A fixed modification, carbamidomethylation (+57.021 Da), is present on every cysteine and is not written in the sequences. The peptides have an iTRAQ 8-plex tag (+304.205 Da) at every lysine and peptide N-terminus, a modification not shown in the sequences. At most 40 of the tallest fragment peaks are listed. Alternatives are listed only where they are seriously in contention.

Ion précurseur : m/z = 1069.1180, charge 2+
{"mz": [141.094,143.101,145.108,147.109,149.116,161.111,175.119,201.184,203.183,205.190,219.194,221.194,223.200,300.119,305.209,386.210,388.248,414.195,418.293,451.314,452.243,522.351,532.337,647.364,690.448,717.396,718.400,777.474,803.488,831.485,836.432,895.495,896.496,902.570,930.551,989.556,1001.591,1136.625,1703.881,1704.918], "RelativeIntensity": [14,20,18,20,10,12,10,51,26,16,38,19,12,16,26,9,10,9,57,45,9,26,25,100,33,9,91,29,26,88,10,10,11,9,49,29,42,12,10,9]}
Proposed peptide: LNDALVAFPDSPAAK (prob. 90%)
Intensity explained: 66%; Bond coverage: 12 of 14; Species: Phaeodactylum tricornutum; Neutral mass: 2136.221 Da
Annotated peaks: int(PDS) = 300.119, tag ion = 305.209, int(NDAL) = 414.195, b1 = 418.293, y1 = 451.314, y2 = 522.351, b2 = 532.337, b3 = 647.364, y4 = 690.448, b4 = 718.400, y5 = 777.474, a5 = 803.488, b5 = 831.485, b6 = 930.551, y7 = 989.556, b7 = 1001.591, y8 = 1136.625

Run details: The sample originates from Phaeodactylum tricornutum. Sample details: material: cells. Enzymatic digestion was performed using trypsin. Acquisition instrument: LTQ Orbitrap Velos.